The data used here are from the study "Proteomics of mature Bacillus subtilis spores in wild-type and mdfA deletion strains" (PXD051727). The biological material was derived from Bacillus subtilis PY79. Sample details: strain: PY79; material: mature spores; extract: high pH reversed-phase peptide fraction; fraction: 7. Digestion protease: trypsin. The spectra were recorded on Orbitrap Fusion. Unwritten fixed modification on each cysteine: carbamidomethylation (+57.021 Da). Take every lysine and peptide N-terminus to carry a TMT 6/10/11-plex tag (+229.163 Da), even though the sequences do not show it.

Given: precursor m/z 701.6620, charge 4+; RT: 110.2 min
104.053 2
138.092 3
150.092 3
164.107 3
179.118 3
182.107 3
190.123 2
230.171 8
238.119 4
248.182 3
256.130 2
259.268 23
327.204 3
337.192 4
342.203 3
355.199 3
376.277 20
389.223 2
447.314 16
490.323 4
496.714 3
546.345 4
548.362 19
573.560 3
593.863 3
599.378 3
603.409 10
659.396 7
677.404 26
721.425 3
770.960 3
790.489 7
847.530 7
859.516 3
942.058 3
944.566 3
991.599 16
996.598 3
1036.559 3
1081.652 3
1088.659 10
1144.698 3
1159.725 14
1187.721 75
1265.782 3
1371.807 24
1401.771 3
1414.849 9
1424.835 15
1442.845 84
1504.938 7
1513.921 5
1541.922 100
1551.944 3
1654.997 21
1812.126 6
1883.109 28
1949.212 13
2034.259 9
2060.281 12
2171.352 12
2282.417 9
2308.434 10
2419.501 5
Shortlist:
- FKQEPVPSAVILDMLETAK | very strong
Mods: only the fixed ones | Formula: C120[13C]12H218N25[15N]3O35S | Calculated mass: 2802.6174 Da | Precursor mass error: +0.5 ppm | Explained intensity: 72% | Bonds covered: 14 of 18 | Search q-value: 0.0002 | Observed mass: 2802.619 Da | Order not fixed by the main ion series: F1-E4, P7-S8
Assigned peaks: b10+ 1541.922; b9+ 1442.845; b6+ 1187.721; b13+ 1883.109; y4+ 677.404; b8+ 1371.807; b11+ 1654.997; y1+ 376.277; y3+ 548.362; y2+ 447.314; b4+ 991.599; b9-H2O+ 1424.835; a6+ 1159.725; b5+ 1088.659; a9+ 1414.849; intact tag 230.171; y4-H2O+ 659.396; y5+ 790.489; a10+ 1513.921; int PSA-H2O 238.119; y7+ 1036.559; int VPSA 355.199; int ILD 342.203; b13++ 942.058; int PSA 256.130; imm M 104.053